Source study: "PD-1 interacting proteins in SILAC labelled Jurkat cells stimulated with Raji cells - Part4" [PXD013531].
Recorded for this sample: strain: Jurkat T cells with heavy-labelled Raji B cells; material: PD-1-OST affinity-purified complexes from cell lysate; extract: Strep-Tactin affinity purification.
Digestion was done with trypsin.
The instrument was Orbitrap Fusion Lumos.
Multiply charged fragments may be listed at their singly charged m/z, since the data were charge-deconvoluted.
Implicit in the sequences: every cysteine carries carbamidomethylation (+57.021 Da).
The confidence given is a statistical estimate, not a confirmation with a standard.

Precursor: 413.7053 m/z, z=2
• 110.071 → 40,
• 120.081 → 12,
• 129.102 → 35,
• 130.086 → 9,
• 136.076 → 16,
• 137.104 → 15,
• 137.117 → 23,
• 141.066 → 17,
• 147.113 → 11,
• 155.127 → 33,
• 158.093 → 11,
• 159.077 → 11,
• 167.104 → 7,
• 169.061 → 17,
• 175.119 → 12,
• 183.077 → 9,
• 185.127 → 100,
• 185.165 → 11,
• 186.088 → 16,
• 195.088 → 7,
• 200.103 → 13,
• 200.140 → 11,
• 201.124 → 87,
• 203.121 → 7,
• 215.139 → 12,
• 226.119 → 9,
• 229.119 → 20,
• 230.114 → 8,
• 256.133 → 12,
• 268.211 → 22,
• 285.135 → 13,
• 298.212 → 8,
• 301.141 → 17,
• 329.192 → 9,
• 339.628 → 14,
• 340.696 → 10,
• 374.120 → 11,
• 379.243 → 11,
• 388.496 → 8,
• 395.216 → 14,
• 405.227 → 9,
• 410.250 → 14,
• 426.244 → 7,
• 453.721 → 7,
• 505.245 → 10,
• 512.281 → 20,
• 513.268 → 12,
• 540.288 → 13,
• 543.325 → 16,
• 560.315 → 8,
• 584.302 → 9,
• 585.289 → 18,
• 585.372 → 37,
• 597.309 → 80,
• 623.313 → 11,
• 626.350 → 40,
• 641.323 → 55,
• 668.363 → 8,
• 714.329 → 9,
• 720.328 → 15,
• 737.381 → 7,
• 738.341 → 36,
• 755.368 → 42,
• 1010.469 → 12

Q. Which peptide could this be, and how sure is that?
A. ANEDELK[+8.0142]
Reliability: 0.98
Other contenders: nothing close

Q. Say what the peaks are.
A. 137.12 -> y1-H2O+, 155.13 -> y1+, 158.09 -> a2+, 169.06 -> b2-NH3+, 186.09 -> b2+, 268.21 -> y2+, 374.12 -> internal EDE, 379.24 -> y3-H2O+, 512.28 -> y4+, 623.31 -> y5-H2O+, 641.32 -> y5+, 738.34 -> y6-NH3+, 755.37 -> y6+